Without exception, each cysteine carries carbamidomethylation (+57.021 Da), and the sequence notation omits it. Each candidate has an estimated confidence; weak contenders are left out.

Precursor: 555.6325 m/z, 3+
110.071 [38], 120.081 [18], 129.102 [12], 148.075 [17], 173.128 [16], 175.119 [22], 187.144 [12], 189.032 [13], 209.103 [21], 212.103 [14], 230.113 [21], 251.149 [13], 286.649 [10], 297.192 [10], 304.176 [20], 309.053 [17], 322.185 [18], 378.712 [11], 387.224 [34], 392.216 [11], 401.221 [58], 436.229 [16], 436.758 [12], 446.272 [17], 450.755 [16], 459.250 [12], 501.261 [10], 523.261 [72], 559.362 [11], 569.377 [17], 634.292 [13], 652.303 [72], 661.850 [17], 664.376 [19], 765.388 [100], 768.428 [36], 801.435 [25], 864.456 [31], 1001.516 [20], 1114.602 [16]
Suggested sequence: GATIHALHVLESGGFR, 99%
Mods: none; Chemical formula: C74H117N23O21; Mass error: -2.3 ppm; Explained intensity: 73%; Protein match: Pyrroline-5-carboxylate reductase 1, mitochondrial (PYCR1, P32322); Residues: 236-251; Residues whose order the peaks leave open: G1-T3, H5-A6
Fragment ions:
ion	m/z
y7	765.388
y6	652.303
y5	523.261
b8++	401.221
imm(H)	110.071
y8	864.456
b8	801.435
y1	175.119
int HA	209.103
b3	230.113
y2-H2O	304.176
y9	1001.516
b7	664.376
imm(F)	120.081
y2	322.185
y12++	661.850
b9++	450.755
y4	436.229
y10	1114.602
b3-H2O	212.103
int IH	251.149
y6-H2O	634.292
b8-H2O++	392.216
y9++	501.261

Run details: organism=Homo sapiens. Fragmentation type: HCD.